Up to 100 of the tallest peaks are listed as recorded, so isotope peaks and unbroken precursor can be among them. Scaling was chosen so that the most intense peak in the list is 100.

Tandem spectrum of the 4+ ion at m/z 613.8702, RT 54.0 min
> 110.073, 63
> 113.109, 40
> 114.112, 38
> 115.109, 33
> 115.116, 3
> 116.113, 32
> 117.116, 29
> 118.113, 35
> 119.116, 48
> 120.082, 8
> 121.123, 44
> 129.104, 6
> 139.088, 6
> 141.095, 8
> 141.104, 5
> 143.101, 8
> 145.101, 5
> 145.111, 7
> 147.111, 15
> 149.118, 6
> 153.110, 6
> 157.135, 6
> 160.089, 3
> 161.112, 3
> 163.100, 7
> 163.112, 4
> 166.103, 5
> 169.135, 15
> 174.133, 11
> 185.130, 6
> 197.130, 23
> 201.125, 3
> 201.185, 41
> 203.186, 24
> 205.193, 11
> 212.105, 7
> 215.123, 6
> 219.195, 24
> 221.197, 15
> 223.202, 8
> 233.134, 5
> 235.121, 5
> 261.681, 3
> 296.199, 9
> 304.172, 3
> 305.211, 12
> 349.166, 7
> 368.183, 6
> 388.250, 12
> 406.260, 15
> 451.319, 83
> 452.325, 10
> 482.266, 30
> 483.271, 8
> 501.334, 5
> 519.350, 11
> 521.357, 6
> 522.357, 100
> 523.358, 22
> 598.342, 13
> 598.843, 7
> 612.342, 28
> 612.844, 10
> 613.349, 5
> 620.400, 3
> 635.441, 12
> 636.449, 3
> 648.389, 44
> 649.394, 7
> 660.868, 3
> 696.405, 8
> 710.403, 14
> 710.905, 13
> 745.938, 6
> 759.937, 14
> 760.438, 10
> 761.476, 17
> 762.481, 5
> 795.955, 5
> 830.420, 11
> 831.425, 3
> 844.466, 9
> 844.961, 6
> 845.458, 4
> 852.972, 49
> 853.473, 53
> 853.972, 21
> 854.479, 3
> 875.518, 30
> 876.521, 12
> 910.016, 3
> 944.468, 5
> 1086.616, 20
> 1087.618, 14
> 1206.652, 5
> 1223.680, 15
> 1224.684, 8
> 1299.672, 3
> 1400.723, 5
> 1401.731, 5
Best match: (itraq8)-TLEINPNHPVVADLLAK(itraq8)
Posterior probability: 0.90
PTMs: an iTRAQ 8-plex tag on the N-terminus and an iTRAQ 8-plex tag on K17 | Chemical formula: C97[13C]14H186N28[15N]2O31 | Calculated monoisotopic mass: 2451.4311 Da | Precursor error: +8.4 ppm | Share of listed intensity explained: 71% | Bonds covered: 14 of 16 | From protein: Histidine kinase/HSP90-like ATPase domain-containing protein (PCOR1329_LOCUS69504, A0ABN9WQ13) | Position in protein: 697-713 | Stretches of unproven order: P6-N7, A12-D13
Fragment annotation: 522.36: y_2 | 451.32: y_1 | 110.07: H immonium | 853.47: b_13++ 13C | 852.97: b_13++ | 119.12: reporter ion | 648.39: b_3 | 113.11: reporter ion | 114.11: reporter ion | 118.11: reporter ion | 115.11: reporter ion | 116.11: reporter ion | 875.52: b_5 | 482.27: internal PVVAD | 117.12: reporter ion | 197.13: internal PV | 523.36: y_2 13C | 853.97: b_13++ 13C2 | 1086.62: b_7 | 761.48: b_4 | 1223.68: b_8 | 406.26: b_1 | 169.14: internal PV-CO | 710.40: b_10++ | 1087.62: b_7 13C | 759.94: b_11++ | 710.91: b_10++ 13C | 635.44: y_3 | 876.52: b_5 13C | 305.21: cleaved tag | 519.35: b_2 | 760.44: b_11++ 13C | 452.33: y_1 13C | 844.47: b_13-NH3++ | 296.20: internal PVV | 483.27: internal PVVAD 13C | 1224.68: b_8 13C | 649.39: b_3 13C | 212.11: internal NP | 349.17: internal PNH | 157.14: internal LA-CO | 185.13: internal LA | 844.96: b_13-NH3++ 13C | 235.12: internal HP | 762.48: b_4 13C | 1206.65: b_8-NH3 | 501.33: b_2-H2O | 845.46: b_13-NH3++ 13C2 | 636.45: y_3 13C | 660.87: b_9++ | 854.48: b_13++ 13C3 | 620.40: a_3 | 261.68: y_2++ | 115.12: reporter ion

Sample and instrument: Species sampled: Prorocentrum donghaiense. Conditions of this sample: material: cells; medium: K medium in filtered seawater (30 psu); itraq mix: 19, 22, 25 and 28 °C, two biological replicates each. Peptides were produced with trypsin as the protease. Recorded with HCD fragmentation (instrument: Q Exactive).